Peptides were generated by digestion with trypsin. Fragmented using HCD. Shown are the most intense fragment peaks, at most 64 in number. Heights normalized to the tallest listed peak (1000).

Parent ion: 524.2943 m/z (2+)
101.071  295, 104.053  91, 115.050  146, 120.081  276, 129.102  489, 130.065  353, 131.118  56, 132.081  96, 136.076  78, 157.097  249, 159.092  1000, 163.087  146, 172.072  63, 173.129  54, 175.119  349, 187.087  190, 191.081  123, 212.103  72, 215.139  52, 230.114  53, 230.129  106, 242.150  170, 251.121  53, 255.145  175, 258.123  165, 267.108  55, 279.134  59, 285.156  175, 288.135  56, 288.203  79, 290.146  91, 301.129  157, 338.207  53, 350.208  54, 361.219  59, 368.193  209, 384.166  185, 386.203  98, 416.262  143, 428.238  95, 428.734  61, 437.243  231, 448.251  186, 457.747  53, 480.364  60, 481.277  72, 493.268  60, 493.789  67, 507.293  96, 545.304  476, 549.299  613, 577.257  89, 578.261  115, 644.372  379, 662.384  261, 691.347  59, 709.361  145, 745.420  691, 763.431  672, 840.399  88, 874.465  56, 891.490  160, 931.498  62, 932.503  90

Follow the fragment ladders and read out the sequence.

The precursor at m/z 524.2943, charge 2+, has a neutral mass of 1046.574 Da.

y ladder from the C-terminus, baseline water + proton = 19.018:
y1 175.119: +156.101 = R
y3 361.219: +186.100 = possibly S + V (order not shown)
y4 448.251: +87.032 = S
y5 549.299: +101.048 = T
y6 662.384: +113.085 = L/I
y7 763.431: +101.047 = T
y8 891.490: +128.059 = Q
Delta mass, final y ion to intact peptide (MH+): 156.09 = possibly R, or G + V (order not shown)

Take a proton (1.007) as the start and read the b series from the N-terminus:
b(n) 157.097: +156.090 = possibly R, or G + V (order not shown)
b(n) 285.156: +128.059 = Q
b(n) 386.203: +101.047 = T

Together the steps give <156.090>QTLTS<186.100>R, with each open stretch written as its mass. Each L may be isoleucine.

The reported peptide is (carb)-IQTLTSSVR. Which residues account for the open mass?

Gap 156.090 -> (carb)-I (156.090)
Gap 186.100 -> SV (186.100)
Total: 1046.572 Da calculated, 1046.574 Da from the precursor.

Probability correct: 99%
Interpreted peaks: 745.420 (y7-H2O), 763.431 (y7), 549.299 (y5), 129.102 (a1), 644.372 (y6-H2O), 175.119 (y1), 101.071 (imm(Q)), 662.384 (y6), 157.097 (b1), 437.243 (y8-H2O 2+), 368.193 (b3-H2O), 448.251 (y4), 285.156 (b2), 891.490 (y8), 386.203 (b3), 481.277 (b4-H2O), 212.103 (QT-H2O internal), 361.219 (y3), 874.465 (y8-NH3), 230.114 (QT internal), 215.139 (TL internal)